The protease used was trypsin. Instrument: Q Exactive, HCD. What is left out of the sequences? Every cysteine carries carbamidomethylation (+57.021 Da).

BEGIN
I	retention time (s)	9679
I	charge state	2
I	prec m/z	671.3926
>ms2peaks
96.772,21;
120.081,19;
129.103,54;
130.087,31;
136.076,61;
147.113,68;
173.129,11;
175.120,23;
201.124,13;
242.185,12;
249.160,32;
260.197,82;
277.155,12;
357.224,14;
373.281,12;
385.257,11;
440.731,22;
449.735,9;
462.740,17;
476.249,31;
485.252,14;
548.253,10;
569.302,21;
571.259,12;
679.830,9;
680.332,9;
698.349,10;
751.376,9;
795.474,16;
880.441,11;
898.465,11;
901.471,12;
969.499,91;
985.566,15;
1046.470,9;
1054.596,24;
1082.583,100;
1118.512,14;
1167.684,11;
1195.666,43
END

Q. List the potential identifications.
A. SIRPDEISAILK (near certain)

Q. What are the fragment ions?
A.
m/z 1082.583: b10
m/z 969.499: b9
m/z 260.197: y2
m/z 147.113: y1
m/z 129.103: y1-18
m/z 1195.666: b11
m/z 476.249: b9-18(2+)
m/z 130.087: y1-17
m/z 1054.596: a10
m/z 440.731: b8-18(2+)
m/z 569.302: b5
m/z 985.566: y9
m/z 357.224: b3
m/z 485.252: b9(2+)
m/z 201.124: b2
m/z 242.185: y2-18
m/z 373.281: y3
m/z 898.465: b8
m/z 173.129: a2
m/z 698.349: b6
m/z 449.735: b8(2+)
m/z 680.332: b6-18

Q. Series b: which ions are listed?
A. b2, b3, b5, b6, b8, b9, b10 and b11.

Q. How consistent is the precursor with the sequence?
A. By calculation the m/z is 671.3905, which means an error of +3.2 ppm.